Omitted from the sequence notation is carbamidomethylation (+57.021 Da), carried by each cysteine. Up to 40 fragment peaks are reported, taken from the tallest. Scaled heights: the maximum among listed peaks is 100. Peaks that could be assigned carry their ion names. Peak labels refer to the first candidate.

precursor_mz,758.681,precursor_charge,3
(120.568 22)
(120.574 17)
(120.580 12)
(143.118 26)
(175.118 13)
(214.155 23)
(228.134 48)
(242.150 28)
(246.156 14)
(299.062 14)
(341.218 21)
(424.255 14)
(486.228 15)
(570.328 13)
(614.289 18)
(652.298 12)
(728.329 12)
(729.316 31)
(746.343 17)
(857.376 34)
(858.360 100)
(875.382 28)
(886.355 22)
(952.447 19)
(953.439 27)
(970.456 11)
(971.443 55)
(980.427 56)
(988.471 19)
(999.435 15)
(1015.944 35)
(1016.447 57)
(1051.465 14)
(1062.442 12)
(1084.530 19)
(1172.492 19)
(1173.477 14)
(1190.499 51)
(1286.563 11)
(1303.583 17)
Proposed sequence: none found
Measured neutral mass: 2273.021 Da

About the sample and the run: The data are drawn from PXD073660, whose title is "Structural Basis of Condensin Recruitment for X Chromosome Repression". Organism: Caenorhabditis elegans. Recorded for this sample: treatment: BS3 cross-linking; dose: 0.5 mM BS3; extract: in-gel trypsin digest of cross-linked bands. Enzyme: trypsin. Measurements were performed with Orbitrap Ascend as the instrument.